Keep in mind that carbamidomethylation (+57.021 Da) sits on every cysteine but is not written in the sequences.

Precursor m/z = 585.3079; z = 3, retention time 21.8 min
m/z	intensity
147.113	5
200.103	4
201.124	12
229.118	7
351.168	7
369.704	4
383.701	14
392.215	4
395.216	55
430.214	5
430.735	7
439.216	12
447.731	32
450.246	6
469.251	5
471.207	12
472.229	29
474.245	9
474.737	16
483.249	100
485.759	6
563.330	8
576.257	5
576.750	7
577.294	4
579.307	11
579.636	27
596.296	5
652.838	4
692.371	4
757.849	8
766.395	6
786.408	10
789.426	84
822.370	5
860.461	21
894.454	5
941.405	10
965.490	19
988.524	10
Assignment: RGHKDTAQAPEIFQR
Chance of being right: 0.90
Mods: none
Formula: C75H120N26O23
Calculated mass: 1752.9020 Da
Precursor mass error: -0.1 ppm
Matched intensity: 77%
Backbone bonds with an ion: 6 of 14
Precursor neutral mass: 1752.902 Da
Assigned peaks: AQ internal = 200.103 | b7²⁺ = 383.701 | y6²⁺ = 395.216 | y7²⁺ = 430.735 | b8-NH3²⁺ = 439.216 | b8²⁺ = 447.731 | y3 = 450.246 | b9-H2O²⁺ = 474.245 | b9-NH3²⁺ = 474.737 | b9²⁺ = 483.249 | y8-H2O²⁺ = 485.759 | y4 = 563.330 | precursor-H2O³⁺ = 579.307 | precursor-NH3³⁺ = 579.636 | b11²⁺ = 596.296 | b12²⁺ = 652.838 | y5 = 692.371 | b7 = 766.395 | y6 = 789.426 | y7 = 860.461 | b8 = 894.454 | b9 = 965.490 | y8 = 988.524

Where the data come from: Experimental condition: run type: standard. Fragmented using HCD. These are synthetic peptides, not a digest.